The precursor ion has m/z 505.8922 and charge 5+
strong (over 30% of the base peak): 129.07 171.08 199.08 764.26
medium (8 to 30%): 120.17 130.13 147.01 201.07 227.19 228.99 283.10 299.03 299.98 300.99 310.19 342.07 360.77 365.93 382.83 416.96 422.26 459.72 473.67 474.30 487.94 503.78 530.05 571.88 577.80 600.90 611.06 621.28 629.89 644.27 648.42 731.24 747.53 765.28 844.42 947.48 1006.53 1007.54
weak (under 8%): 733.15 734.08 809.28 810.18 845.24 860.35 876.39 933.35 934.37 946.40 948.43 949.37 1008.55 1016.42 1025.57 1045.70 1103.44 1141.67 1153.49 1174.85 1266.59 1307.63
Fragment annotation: 147.01: y1 +K | 310.19: y2 +Y | 764.26: y6 | 382.83: y6^2+ | 949.37: y8 +GK | 1006.53: y9 +G | 503.78: y9^2+ | 1153.49: y10 +F | 1266.59: y11 +L | 1007.54: y18^2+ | 199.08: b2 +VV | 809.28: b8 | 946.40: b9 +H | 473.67: b9^2+ | 129.07: y1-H2O | 621.28: b12-H2O^2+ | 171.08: a2 | 299.03: a3 | 577.80: b11-H2O^2+ or y10^2+ | 120.17: immonium F | 810.18: b8 iso1
Proposed sequence: VVQGKEPAHLISLFGGKPMIIYK
Confidence in the match: 99%
Next best: nothing close
Formula: C119H193N29O29S | Error: +0.3 ppm | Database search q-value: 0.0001

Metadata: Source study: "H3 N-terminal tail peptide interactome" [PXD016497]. Biological source: Xenopus laevis. Protease for the digest: trypsin. Instrument: Orbitrap Fusion, HCD. Expect fragment mass errors of up to 0.5 m/z.